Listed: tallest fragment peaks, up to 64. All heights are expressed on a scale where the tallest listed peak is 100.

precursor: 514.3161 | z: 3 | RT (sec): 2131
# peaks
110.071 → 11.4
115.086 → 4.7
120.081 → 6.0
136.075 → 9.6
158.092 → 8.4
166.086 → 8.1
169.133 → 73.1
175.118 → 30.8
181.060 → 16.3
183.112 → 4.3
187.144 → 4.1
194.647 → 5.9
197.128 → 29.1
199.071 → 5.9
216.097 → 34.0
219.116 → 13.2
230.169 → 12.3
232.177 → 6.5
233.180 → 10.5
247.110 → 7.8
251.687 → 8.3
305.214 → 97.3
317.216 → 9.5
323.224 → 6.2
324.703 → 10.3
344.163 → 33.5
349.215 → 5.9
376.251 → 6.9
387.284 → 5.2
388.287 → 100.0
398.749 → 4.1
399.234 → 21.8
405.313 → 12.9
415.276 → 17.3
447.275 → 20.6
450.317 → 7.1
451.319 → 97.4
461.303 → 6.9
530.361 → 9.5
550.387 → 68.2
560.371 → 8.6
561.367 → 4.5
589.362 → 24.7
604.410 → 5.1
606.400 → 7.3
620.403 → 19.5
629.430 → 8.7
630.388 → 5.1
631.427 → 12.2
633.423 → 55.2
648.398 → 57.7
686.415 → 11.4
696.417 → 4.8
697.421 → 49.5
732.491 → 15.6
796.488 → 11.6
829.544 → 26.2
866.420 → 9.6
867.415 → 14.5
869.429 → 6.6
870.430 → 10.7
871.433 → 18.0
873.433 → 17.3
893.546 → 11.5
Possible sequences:
1. SQK(+304.21)PVM(+15.99)VK(+304.21)	99%
PTMs: a TMTpro tag on K3, oxidation on M6 and a TMTpro tag on K8 | Formula: C56[13C]14H123N13[15N]4O18S | Explained intensity: 52% | Neutral mass: 1539.926 Da
Marked peaks: 199.071 = b2-NH3; 216.097 = b2; 305.214 = cleaved tag; 317.216 = y3-CH4SO^2+; 324.703 = b3^2+; 344.163 = int. PVM(+15.99); 349.215 = y3^2+; 398.749 = y4^2+; 415.276 = y5-CH4SO^2+; 447.275 = y5^2+; 451.319 = y1; 550.387 = y2; 620.403 = a3; 629.430 = int. K(+304.21)PV; 630.388 = b3-H2O; 633.423 = y3-CH4SO; 648.398 = b3; 697.421 = y3; 732.491 = y4-CH4SO; 796.488 = y4; 829.544 = y5-CH4SO; 893.546 = y5

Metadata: The biological material was derived from Homo sapiens. Protein cleavage by trypsin. The instrument was Orbitrap Exploris 480, and the fragmentation method was HCD.